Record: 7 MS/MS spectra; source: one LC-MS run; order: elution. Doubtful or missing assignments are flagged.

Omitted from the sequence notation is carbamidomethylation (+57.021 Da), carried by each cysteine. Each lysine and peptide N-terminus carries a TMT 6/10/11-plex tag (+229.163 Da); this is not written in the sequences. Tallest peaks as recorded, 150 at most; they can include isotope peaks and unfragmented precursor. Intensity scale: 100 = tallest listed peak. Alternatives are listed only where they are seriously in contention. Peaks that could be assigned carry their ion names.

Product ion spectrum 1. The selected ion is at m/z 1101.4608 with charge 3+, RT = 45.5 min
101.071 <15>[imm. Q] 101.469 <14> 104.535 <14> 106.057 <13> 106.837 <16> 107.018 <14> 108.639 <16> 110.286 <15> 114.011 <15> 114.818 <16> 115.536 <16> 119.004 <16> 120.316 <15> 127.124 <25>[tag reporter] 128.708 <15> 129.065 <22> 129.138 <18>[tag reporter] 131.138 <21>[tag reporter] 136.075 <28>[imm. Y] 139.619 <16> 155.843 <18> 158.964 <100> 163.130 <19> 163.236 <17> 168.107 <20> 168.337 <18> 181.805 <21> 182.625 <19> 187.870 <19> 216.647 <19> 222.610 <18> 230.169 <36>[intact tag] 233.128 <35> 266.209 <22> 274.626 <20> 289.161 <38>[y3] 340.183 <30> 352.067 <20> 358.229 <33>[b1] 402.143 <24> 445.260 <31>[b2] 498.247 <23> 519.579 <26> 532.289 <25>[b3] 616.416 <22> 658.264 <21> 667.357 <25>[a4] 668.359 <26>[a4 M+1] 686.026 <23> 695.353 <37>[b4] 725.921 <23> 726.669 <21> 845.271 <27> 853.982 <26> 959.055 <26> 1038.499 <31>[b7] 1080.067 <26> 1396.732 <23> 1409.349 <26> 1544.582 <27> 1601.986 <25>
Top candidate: QSSYSQQPY[+79.9663]NNQGQQQNM[+15.9949]ESSGSQGGR as its M+2 isotope
Confidence in the match: very low
Could also be: QSSYSQQPYNNQGQQQNM[+15.9949]ES[+79.9663]SGSQGGR as its M+2 isotope (very low); QSSYSQQPYNNQGQQQNM[+15.9949]ESS[+79.9663]GSQGGR as its M+2 isotope (very low); QSSYSQQPY[+79.9663]N[+0.9840]NQGQQQNM[+15.9949]ESSGSQGGR as its M+1 isotope (very low)

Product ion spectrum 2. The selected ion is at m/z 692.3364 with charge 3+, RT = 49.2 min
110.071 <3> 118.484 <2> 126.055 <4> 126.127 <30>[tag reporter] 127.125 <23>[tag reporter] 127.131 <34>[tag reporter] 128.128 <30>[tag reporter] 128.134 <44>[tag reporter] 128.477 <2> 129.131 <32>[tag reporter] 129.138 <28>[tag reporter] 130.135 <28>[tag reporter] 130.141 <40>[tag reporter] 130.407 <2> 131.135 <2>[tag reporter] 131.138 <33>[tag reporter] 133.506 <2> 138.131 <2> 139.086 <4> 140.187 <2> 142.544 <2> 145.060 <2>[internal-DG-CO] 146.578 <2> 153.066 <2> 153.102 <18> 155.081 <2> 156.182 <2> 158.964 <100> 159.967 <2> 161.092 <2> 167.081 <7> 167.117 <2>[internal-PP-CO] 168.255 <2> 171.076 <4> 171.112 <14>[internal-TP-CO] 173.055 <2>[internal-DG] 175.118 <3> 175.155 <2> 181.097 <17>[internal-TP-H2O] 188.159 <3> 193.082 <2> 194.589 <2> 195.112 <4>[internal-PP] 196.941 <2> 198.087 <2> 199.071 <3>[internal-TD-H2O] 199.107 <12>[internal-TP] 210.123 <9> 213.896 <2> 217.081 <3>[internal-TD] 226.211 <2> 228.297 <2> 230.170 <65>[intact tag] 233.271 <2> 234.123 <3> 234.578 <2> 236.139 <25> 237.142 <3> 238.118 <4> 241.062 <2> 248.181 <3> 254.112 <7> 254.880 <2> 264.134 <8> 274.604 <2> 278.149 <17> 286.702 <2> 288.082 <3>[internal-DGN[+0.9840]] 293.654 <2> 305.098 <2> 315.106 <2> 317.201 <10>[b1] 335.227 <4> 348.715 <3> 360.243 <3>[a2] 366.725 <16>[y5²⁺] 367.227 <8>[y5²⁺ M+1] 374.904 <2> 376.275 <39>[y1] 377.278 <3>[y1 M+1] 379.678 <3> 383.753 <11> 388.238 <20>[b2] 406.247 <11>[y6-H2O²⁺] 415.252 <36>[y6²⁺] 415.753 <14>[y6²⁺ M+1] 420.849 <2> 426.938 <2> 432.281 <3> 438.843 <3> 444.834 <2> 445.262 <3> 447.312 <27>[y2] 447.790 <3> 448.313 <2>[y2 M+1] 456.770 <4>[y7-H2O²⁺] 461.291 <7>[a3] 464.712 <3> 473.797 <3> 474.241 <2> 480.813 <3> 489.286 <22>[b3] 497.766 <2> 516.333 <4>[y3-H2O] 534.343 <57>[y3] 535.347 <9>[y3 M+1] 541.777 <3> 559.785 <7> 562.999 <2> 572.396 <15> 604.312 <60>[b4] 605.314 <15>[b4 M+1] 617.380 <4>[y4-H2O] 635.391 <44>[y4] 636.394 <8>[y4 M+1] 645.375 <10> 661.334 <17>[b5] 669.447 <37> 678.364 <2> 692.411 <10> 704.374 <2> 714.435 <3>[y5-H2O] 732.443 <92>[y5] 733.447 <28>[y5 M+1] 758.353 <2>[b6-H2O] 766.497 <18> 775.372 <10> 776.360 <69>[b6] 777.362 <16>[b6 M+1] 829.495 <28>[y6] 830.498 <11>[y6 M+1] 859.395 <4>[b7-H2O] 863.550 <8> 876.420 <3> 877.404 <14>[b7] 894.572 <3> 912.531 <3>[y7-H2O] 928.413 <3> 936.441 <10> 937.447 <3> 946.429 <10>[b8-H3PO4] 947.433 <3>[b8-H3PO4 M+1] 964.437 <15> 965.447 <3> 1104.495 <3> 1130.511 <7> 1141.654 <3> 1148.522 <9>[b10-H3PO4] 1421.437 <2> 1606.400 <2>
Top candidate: SATDGN[+0.9840]TS[+79.9663]TTPPTSAK
Confidence in the match: fairly high
PTMs: deamidation on N6 and phosphorylation on S8
Protein's organism: Homo sapiens

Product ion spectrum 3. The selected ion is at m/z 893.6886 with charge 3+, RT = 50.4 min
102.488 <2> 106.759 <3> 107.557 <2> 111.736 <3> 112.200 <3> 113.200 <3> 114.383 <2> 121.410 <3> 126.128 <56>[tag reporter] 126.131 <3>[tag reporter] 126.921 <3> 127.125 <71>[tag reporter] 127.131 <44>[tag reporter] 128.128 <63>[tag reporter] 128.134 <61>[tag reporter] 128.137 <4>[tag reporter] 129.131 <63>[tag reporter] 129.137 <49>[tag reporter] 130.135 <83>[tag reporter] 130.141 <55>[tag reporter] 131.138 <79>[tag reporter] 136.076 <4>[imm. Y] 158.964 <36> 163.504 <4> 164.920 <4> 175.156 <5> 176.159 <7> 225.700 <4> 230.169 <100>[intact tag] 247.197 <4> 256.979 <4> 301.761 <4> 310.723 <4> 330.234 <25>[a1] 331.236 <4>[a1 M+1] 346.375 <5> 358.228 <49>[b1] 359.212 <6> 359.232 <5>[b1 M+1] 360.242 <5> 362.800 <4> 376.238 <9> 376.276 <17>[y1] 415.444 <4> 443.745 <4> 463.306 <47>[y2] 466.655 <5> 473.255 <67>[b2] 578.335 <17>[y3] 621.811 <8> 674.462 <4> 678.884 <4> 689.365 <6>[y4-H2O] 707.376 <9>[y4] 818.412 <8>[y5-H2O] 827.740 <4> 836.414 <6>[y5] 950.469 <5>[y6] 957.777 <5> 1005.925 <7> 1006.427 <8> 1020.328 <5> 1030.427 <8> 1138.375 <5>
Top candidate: QN[+0.9840]GS[+79.9663]NDS[+79.9663]DRYSDNEEDSK
Confidence in the match: medium

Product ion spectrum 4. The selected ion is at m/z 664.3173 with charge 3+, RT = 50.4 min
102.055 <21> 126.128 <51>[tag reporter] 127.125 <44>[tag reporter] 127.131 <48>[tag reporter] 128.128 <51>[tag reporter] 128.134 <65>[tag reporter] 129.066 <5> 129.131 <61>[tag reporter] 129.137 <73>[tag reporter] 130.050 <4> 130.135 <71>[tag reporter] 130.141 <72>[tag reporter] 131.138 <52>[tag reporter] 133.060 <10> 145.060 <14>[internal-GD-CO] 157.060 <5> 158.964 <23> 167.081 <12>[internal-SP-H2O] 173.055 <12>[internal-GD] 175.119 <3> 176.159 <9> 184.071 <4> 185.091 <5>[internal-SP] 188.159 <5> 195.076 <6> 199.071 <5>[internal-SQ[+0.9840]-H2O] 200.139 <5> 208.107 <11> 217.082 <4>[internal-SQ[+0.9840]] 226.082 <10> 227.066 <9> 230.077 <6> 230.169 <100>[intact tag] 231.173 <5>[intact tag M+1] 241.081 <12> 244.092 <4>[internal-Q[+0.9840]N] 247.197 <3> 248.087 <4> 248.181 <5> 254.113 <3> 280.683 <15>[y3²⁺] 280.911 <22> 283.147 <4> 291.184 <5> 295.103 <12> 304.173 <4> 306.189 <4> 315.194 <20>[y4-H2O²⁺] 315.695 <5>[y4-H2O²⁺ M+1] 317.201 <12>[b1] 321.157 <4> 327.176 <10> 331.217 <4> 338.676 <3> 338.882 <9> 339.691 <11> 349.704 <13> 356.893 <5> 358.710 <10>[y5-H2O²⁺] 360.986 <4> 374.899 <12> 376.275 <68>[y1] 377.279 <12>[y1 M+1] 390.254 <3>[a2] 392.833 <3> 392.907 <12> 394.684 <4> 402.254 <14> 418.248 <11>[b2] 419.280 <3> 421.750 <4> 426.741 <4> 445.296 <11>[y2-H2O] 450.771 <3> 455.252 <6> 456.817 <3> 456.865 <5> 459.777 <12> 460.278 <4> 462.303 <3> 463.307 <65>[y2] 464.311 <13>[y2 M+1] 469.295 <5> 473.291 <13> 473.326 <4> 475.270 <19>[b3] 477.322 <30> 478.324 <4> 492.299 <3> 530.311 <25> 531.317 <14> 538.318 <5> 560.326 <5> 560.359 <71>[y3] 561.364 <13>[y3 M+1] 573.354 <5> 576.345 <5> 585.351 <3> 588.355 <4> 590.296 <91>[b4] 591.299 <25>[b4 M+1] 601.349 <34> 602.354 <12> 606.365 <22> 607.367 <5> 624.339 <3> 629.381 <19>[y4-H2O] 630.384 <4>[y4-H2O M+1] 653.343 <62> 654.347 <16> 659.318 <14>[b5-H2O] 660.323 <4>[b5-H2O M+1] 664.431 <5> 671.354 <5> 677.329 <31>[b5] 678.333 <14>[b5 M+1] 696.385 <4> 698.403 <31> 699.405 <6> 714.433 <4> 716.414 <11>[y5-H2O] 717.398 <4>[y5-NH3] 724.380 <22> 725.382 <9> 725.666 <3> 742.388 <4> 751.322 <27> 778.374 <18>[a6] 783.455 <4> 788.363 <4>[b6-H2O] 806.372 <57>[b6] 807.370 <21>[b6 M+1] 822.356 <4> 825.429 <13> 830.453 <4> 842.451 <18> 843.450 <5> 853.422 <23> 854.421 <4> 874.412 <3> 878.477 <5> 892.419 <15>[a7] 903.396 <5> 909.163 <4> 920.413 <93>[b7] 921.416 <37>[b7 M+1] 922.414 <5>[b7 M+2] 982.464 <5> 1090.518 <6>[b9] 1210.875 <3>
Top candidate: STGDSQ[+0.9840]NLGS[+79.9663]SSPSK
Confidence in the match: fairly high
PTMs: deamidation on Q6 and phosphorylation on S10
Protein's organism: Homo sapiens

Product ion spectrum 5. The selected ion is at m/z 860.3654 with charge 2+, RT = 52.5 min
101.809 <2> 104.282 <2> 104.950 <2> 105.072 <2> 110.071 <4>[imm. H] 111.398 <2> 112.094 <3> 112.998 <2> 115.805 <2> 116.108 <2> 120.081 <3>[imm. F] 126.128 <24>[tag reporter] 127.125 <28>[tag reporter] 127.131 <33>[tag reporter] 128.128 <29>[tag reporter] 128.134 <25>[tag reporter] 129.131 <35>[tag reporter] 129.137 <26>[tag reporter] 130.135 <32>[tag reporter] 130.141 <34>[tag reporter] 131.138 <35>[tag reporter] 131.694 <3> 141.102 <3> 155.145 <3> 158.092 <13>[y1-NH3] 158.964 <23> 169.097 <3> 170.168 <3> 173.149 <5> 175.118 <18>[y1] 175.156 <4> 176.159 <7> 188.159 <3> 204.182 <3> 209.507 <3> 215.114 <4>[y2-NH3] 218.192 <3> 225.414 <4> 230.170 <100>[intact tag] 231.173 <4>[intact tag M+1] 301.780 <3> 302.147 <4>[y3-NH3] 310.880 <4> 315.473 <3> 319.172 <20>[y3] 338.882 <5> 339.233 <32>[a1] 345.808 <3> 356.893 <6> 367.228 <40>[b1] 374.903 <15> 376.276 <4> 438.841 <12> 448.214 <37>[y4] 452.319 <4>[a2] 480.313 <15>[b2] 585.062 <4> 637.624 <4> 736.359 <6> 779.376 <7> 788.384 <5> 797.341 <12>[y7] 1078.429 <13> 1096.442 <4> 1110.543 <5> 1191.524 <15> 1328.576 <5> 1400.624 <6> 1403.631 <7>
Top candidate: HLS[+79.9663]M[+15.9949]QSFDESGR as its M+1 isotope
Confidence in the match: low
Could also be: HLS[+79.9663]M[+15.9949]Q[+0.9840]SFDESGR (very low)

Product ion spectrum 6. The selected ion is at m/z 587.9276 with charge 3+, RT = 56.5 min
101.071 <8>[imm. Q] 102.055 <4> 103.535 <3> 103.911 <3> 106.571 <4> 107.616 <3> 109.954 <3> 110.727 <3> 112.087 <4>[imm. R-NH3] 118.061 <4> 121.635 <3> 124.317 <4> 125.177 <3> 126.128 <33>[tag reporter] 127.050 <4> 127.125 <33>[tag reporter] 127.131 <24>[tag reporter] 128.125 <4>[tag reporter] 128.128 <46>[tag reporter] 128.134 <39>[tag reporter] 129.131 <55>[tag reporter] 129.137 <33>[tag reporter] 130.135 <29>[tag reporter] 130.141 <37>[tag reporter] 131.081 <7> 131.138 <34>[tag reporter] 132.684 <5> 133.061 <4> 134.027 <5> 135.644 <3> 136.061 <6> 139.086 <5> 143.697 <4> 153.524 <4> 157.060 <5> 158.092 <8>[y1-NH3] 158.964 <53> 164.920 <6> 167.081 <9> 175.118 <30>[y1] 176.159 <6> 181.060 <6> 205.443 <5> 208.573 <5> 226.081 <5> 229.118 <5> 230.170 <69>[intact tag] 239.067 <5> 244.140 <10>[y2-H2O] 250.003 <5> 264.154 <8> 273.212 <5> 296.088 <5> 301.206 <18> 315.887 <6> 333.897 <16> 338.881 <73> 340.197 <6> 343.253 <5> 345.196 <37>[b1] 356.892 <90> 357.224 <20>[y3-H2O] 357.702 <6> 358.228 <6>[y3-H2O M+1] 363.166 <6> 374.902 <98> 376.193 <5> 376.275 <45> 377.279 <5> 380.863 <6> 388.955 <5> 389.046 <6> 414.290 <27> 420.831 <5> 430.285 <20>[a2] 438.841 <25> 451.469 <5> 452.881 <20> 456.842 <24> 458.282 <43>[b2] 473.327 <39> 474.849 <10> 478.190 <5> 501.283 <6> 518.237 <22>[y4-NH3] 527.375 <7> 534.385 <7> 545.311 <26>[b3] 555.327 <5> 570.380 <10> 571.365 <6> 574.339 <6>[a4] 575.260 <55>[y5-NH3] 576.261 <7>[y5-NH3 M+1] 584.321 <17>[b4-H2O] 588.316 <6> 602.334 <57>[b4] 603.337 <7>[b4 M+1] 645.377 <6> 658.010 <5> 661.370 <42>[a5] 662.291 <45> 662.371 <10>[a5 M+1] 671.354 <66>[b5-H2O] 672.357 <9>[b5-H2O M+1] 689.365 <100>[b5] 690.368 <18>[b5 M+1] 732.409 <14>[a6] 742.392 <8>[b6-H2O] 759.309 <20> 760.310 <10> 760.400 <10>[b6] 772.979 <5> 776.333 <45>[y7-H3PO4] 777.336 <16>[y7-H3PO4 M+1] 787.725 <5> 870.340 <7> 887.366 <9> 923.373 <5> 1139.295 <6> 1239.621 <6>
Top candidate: DLSGSAQN[+0.9840]S[+79.9663]GCLSR
Confidence in the match: medium

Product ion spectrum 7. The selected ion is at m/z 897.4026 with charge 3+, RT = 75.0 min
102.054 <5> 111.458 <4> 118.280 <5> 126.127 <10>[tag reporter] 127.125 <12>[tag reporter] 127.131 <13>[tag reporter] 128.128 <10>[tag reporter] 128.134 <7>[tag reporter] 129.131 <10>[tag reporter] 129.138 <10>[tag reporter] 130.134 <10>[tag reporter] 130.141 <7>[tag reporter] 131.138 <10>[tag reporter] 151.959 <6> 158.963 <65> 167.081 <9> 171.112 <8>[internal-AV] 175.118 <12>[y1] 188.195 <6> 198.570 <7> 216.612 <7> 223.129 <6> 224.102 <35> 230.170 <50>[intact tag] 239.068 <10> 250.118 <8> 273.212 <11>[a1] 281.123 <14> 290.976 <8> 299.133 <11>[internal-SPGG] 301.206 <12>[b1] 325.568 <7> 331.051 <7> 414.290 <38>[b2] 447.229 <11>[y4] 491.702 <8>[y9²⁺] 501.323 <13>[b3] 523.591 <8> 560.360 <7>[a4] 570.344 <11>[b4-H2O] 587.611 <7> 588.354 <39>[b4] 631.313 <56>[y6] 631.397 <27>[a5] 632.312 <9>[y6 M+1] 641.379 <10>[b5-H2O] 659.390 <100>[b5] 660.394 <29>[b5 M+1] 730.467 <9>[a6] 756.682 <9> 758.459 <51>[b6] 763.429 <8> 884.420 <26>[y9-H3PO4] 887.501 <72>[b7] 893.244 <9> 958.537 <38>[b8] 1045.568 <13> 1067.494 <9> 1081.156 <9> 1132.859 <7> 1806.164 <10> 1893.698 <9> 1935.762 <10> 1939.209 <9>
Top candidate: ALSSAVQ[+0.9840]AS[+79.9663]PTSPGGSPS[+79.9663]SPSSGQR
Confidence in the match: fairly high
PTMs: deamidation on Q7, phosphorylation on S9 and phosphorylation on S18
Protein's organism: Homo sapiens

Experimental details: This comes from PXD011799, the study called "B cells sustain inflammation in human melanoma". Organism of origin: Homo sapiens. The sample: material: EBV-immortalized B cells (peripheral blood and tumor-associated); extract: TiO2 phosphopeptide enrichment; fraction: 9. The enzyme used for digestion was trypsin. Recorded with HCD fragmentation (instrument: Orbitrap Fusion Lumos).